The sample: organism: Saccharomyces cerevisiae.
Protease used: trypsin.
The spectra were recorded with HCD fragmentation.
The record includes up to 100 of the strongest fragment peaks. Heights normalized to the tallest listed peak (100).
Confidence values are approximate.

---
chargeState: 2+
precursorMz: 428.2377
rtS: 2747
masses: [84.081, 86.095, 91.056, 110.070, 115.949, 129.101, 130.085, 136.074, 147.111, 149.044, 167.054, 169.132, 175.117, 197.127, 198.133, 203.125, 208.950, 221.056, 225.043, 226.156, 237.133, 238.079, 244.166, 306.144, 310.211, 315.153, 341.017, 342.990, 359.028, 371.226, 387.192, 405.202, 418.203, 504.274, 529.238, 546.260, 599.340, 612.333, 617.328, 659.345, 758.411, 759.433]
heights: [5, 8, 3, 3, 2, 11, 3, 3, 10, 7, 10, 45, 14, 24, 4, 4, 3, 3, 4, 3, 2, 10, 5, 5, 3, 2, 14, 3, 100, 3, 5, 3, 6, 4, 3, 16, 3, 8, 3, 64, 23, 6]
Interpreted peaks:
86.095  immonium L/I
169.132  a2
175.117  y1
197.127  b2
198.133  b2 13C
310.211  b3
418.203  y3
529.238  y4-17
546.260  y4
659.345  y5
758.411  y6
Leading candidate: PVLQQDR, 0.98
Mods: none | Elemental formula: C36H62N12O12 | Monoisotopic mass: 854.4610 Da | Cleavages seen: 5 of 6 | Measured neutral mass: 854.461 Da